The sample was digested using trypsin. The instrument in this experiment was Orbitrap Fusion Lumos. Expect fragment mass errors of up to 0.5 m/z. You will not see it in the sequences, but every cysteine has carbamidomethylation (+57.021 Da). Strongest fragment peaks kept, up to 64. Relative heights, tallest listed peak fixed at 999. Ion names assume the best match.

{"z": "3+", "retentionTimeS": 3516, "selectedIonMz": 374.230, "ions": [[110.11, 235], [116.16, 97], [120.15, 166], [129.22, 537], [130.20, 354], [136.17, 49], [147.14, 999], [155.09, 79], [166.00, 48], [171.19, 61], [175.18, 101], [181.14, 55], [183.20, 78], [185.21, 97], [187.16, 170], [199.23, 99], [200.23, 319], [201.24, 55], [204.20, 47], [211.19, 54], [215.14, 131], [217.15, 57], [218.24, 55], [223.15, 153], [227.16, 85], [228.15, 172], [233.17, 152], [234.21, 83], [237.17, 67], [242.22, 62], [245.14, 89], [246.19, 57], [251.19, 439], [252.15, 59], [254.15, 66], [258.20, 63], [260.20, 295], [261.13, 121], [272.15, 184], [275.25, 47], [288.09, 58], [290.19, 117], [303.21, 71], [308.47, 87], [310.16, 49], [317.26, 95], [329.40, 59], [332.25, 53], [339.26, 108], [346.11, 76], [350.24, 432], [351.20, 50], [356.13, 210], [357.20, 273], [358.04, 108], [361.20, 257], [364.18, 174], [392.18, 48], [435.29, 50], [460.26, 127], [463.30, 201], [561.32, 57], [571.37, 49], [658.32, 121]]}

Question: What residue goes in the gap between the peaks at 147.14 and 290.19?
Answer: Taking the difference yields 143.05, in agreement with glutamate (E) with methylation, residue mass 143.06.

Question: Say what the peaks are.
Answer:
110.11 imm H
147.14 y1
181.14 y3^2
185.21 a2
290.19 y2
332.25 b3-H2O
350.24 b3
351.20 b3 iso1
361.20 y3
460.26 y4
463.30 b4
561.32 y5
658.32 y6

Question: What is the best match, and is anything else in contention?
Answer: VLHLPTVAE[+14.0157]K 90%

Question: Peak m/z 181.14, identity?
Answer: For m/z 181.14, the assignment is y3^2: the last 3 residues (AEK), charge 2+.

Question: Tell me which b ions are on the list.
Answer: b3 and b4.